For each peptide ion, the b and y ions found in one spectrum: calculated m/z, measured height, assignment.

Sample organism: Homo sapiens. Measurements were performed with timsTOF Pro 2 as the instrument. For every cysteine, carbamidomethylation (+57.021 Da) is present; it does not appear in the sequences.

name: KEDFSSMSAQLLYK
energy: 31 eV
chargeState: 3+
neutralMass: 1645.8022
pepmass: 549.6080
peaks:
  310.176: 100  # y2
  368.224: 5  # y6²⁺
  373.172: 50  # b3
  520.240: 55  # b4
  520.776: 86  # y9²⁺
  536.344: 58  # y4
  607.272: 84  # b5
  664.403: 62  # y5
  694.304: 50  # b6
  735.440: 79  # y6
  822.472: 75  # y7
  912.377: 63  # b8
  1111.472: 34  # b10

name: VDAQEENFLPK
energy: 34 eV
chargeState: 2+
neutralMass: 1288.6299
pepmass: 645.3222
peaks:
  286.140: 100  # b3
  414.198: 87  # b4
  543.241: 91  # b5
  747.404: 73  # y6
  876.446: 44  # y7
  1004.505: 56  # y8

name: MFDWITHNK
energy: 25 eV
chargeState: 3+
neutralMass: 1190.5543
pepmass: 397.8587
peaks:
  261.156: 44  # y2
  398.215: 29  # y3
  399.716: 43  # y6²⁺
  499.262: 40  # y4
  530.764: 34  # y8²⁺
  612.346: 100  # y5
  798.426: 20  # y6
  913.453: 24  # y7

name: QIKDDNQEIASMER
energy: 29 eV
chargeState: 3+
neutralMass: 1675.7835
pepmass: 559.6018
peaks:
  304.162: 46  # y2
  421.704: 54  # b7²⁺
  435.202: 42  # y3
  482.232: 57  # y8²⁺
  485.272: 22  # b4
  486.225: 55  # b8²⁺
  522.234: 100  # y4
  593.271: 90  # y5
  600.299: 91  # b5
  706.355: 91  # y6
  714.342: 37  # b6
  774.870: 75  # y13²⁺
  835.398: 48  # y7
  842.400: 31  # b7
  963.456: 33  # y8
  971.443: 61  # b8

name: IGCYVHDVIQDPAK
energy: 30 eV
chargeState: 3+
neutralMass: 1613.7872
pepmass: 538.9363
peaks:
  315.203: 43  # y3
  331.143: 29  # b3
  423.184: 26  # b7²⁺
  430.230: 38  # y4
  472.718: 42  # b8²⁺
  511.767: 56  # y9²⁺
  558.288: 30  # y5
  561.301: 36  # y10²⁺
  593.275: 13  # b5
  593.290: 32  # b10²⁺
  642.833: 37  # y11²⁺
  671.372: 14  # y6
  722.848: 67  # y12²⁺
  751.359: 100  # y13²⁺
  770.441: 33  # y7
  885.468: 18  # y8
  944.429: 14  # b8
  1022.527: 22  # y9
  1057.514: 27  # b9
  1121.595: 14  # y10

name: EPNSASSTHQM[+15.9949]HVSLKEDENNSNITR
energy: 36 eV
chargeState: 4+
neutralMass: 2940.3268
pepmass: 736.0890
peaks:
  276.167: 100  # y2
  389.251: 70  # y3
  474.231: 90  # y8²⁺
  499.215: 85  # b5
  503.294: 85  # y4
  590.326: 47  # y5
  596.265: 99  # y10²⁺
  704.369: 30  # y6
  818.411: 57  # y7
  911.385: 61  # b9
  947.454: 82  # y8
  1039.444: 60  # b10

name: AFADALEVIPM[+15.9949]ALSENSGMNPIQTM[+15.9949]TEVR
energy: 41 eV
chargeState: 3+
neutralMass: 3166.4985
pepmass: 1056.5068
peaks:
  290.150: 60  # b3
  476.214: 69  # b5
  504.278: 72  # y4
  651.313: 44  # y5
  817.409: 27  # b8
  880.419: 56  # y7
  930.493: 36  # b9
  997.470: 100  # y18²⁺
  1090.556: 36  # y9
  1119.514: 82  # y20²⁺

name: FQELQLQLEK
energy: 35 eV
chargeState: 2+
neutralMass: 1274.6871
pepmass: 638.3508
peaks:
  389.239: 43  # y3
  405.177: 60  # b3
  517.298: 67  # y4
  630.382: 78  # y5
  758.441: 100  # y6
  871.525: 76  # y7
  887.462: 77  # b7
  1000.546: 41  # b8
  1000.567: 64  # y8

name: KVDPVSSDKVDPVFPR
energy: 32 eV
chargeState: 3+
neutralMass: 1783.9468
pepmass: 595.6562
peaks:
  308.184: 40  # y5²⁺
  343.198: 33  # b3
  365.698: 42  # y6²⁺
  419.240: 32  # y3
  478.756: 42  # b9²⁺
  479.279: 41  # y8²⁺
  518.309: 54  # y4
  528.290: 56  # b10²⁺
  539.319: 27  # b5
  580.309: 29  # y10²⁺
  585.804: 72  # b11²⁺
  615.361: 100  # y5
  623.825: 7  # y11²⁺
  626.351: 19  # b6
  673.359: 30  # y12²⁺
  713.383: 41  # b7
  721.886: 34  # y13²⁺
  730.388: 94  # y6
  757.398: 27  # b14²⁺
  779.399: 48  # y14²⁺
  828.410: 67  # b8
  828.933: 28  # y15²⁺
  829.457: 34  # y7
  956.505: 16  # b9
  957.552: 19  # y8
  1072.579: 19  # y9
  1159.611: 22  # y10
  1246.643: 24  # y11

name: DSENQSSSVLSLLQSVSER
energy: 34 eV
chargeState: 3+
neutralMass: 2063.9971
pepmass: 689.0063
peaks:
  304.162: 41  # y2
  332.109: 43  # b3
  391.194: 79  # y3
  446.152: 32  # b4
  490.262: 35  # y4
  574.210: 61  # b5
  577.294: 100  # y5
  705.353: 57  # y6
  818.437: 36  # y7
  835.306: 28  # b8
  931.521: 34  # y8
  1018.553: 20  # y9
  1131.637: 43  # y10

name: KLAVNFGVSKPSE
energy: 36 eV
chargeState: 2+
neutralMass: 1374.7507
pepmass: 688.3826
peaks:
  332.145: 100  # y3
  412.292: 57  # b4
  460.240: 49  # y4
  547.272: 59  # y5
  646.341: 26  # y6
  673.403: 74  # b6
  703.362: 57  # y7
  730.425: 52  # b7
  829.493: 88  # b8
  850.430: 54  # y8
  916.525: 42  # b9
  964.473: 43  # y9
  1044.620: 49  # b10
  1134.579: 47  # y11